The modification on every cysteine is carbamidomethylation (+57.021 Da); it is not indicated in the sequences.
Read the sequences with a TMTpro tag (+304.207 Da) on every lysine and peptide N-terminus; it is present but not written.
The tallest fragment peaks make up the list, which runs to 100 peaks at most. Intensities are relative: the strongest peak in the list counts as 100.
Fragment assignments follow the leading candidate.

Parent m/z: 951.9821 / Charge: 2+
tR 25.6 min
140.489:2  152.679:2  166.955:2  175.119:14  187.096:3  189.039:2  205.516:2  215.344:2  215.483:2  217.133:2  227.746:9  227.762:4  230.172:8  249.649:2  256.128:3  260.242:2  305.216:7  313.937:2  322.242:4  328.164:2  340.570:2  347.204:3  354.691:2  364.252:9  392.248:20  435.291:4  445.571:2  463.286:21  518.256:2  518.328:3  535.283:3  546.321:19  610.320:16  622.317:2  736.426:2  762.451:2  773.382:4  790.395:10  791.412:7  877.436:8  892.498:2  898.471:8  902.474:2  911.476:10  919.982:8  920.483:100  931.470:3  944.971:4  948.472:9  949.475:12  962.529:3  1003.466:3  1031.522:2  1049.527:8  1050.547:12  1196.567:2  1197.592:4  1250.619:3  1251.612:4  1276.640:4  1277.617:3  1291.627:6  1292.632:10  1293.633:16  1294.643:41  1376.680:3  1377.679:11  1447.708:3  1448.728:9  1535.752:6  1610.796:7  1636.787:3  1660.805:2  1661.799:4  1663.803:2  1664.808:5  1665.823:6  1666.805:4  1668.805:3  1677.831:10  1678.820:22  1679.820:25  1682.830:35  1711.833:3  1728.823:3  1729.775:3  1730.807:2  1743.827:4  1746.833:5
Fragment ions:
| m/z | ion |
|---|---|
| 175.119 | y1 +R |
| 347.204 | y3 +TA |
| 535.283 | y5 +ST |
| 622.317 | y6 +S |
| 790.395 | y8 +PA |
| 877.436 | y9 +S |
| 948.472 | y10 +A |
| 1049.527 | y11 +T |
| 1196.567 | y12 +F |
| 1293.633 | y13 +P |
| 392.248 | b1 +S |
| 463.286 | b2 +A |
| 610.320 | b3 +M(+15.99) |
| 1728.823 | b15 |
| 518.256 | y5-NH3 |
| 773.382 | y8-NH3 |
| 1031.522 | y11-H2O |
| 1276.640 | y13-NH3 |
| 1376.680 | y14-CH4SO |
| 1447.708 | y15-CH4SO |
| 546.321 | b3-CH4SO |
| 962.529 | b7-CH4SO |
| 364.252 | a1 |
| 435.291 | a2 |
| 919.982 | prec-CH4SO²⁺ |
| 256.128 | internal ASP |
| 305.216 | cleaved tag |
Plausible peptides:
- SAM(+15.99)PFTASPASSTTAR | firm
Modified residues: oxidation on M3
Chemical formula: C74[13C]7H132N20[15N]2O28S
Calculated monoisotopic mass: 1901.9478 Da
Intensity explained: 31%
Bond coverage: 12 of 15
From protein: PDZ and LIM domain protein 1 (PDLIM1, O00151)
Position in protein: 123-138
Species: Homo sapiens
Stretches of unproven order: P9-A10, S12-T13, T14-A15

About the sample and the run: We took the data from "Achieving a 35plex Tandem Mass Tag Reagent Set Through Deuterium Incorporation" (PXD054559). Sample: Homo sapiens. The sample: material: cells. Proteins were proteolysed with trypsin. Fragmentation by HCD.